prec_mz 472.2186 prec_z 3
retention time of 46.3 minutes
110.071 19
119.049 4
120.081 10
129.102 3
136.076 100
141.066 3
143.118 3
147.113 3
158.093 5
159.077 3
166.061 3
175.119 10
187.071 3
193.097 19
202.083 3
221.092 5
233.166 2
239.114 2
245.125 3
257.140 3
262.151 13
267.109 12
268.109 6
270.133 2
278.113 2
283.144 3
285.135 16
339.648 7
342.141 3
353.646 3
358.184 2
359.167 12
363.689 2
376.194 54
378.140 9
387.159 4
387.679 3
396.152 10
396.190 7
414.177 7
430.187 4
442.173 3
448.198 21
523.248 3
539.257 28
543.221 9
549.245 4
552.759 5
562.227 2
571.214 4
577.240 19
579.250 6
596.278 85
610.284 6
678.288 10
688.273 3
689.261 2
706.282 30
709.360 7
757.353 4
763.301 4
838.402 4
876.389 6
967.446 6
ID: YFHEEIGYNSR (99%)
Molecular formula: C64H87N17O20
Calculated monoisotopic mass: 1413.6313 Da
Precursor error: +1.9 ppm
Share of listed intensity explained: 87%
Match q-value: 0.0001
Protein: Aminotransferase class I/II-fold pyridoxal phosphate-dependent enzyme (GQ588_13355, A0A857DMF5)
Protein positions: 220-230
Species: Dehalobacter restrictus
What each peak is: immonium H 110.071; immonium F 120.081; immonium Y 136.076; y1-NH3 158.093; y1 175.119; internal GY-CO 193.097; internal NS 202.083; internal GY 221.092; internal HE-CO 239.114; y2-NH3 245.125; internal FH-CO 257.140; y2 262.151; internal HE 267.109; y4++ 270.133; internal YN 278.113; a2 283.144; internal FH 285.135; b5++ 353.646; y3-H2O 358.184; y3-NH3 359.167; y3 376.194; internal HEE-H2O 378.140; internal HEE 396.152; internal FHE 414.177; b3-H2O 430.187; b3 448.198; y4 539.257; internal FHEE 543.221; a4 549.245; y9++ 552.759; b4 577.240; y5-NH3 579.250; y5 596.278; a5 678.288; b5-H2O 688.273; b5 706.282; y6 709.360; y7 838.402; b7 876.389; y8 967.446

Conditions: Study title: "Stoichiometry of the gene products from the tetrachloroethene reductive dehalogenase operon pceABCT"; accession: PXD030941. The biological source of the sample is Dehalobacter restrictus. Proteolysis: trypsin. Peptides were fragmented with HCD and the spectra were recorded on Orbitrap Exploris 480.